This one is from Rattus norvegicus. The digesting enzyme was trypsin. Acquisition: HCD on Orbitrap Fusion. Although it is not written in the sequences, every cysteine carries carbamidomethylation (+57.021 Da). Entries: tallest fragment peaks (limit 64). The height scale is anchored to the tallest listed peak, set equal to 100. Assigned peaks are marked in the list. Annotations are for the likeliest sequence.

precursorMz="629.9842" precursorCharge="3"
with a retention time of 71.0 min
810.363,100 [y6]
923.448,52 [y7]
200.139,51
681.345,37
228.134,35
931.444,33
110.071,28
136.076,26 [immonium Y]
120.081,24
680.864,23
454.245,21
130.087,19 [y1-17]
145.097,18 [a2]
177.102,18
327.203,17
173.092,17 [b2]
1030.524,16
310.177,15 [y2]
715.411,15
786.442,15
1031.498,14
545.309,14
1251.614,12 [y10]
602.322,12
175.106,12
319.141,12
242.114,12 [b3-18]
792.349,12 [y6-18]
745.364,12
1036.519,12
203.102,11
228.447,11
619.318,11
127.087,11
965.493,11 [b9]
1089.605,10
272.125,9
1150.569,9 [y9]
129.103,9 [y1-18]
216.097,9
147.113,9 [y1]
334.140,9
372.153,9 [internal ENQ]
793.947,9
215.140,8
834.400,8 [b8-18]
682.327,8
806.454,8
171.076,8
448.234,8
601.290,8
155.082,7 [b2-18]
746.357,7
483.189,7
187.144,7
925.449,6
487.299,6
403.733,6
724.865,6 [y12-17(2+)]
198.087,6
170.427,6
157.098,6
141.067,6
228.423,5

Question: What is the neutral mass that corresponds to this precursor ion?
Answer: Subtract 1.00728 from the m/z and multiply the result by 3: 1886.931 Da.

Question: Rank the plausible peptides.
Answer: ATSYTITNLIENQEYK
Confidence: 0.99

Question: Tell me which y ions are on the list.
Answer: y1, y2, y6, y7, y9 and y10.